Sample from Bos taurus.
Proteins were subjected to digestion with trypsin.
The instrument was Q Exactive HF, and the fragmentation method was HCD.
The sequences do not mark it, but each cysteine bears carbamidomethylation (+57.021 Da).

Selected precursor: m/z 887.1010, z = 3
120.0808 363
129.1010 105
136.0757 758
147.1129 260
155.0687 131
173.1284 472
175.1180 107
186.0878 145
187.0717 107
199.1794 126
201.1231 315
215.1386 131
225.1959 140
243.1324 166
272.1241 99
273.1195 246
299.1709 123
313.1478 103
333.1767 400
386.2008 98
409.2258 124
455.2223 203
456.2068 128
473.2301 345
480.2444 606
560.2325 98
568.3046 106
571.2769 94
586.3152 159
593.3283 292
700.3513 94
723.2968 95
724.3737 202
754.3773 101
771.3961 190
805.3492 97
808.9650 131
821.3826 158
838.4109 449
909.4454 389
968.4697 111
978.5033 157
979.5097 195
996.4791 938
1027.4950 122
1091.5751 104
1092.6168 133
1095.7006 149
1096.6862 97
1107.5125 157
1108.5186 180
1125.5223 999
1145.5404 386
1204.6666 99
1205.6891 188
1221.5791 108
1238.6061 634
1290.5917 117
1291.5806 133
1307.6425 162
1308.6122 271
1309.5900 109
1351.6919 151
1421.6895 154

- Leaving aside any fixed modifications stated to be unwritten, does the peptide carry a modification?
  None to report.

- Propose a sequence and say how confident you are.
  SLSNAINASTGEYLLESANMLFGEK
Confidence: 0.99

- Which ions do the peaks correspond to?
  1125.5223,y10
996.4791,y9
136.0757,imm Y
1238.6061,y11
480.2444,y4
173.1284,a2
838.4109,y7
333.1767,y3
909.4454,y8
1145.5404,b12
120.0808,imm F
473.2301,b5
201.1231,b2
593.3283,y5
1308.6122,b13
147.1129,y1
273.1195,int SNA
724.3737,y6
771.3961,b8
1108.5186,y10-18 isotope
243.1324,int LE
586.3152,b6
821.3826,y7-17
1107.5125,y10-18
1421.6895,b14
1351.6919,y12
186.0878,int NA
1291.5806,b13-17
215.1386,int LE-28
456.2068,b5-17
299.1709,int NAI
1290.5917,b13-18
1221.5791,y11-17
187.0717,int GE
568.3046,b6-18
129.1010,y1-18
754.3773,b8-17
386.2008,int LSNA

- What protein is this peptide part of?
  Uncharacterized protein (LOC281376, F1MG91), residues 110 to 134.

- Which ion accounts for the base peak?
  The signal at m/z 1125.5223 is annotated y10: the last 10 residues (ESANMLFGEK), charge 1+.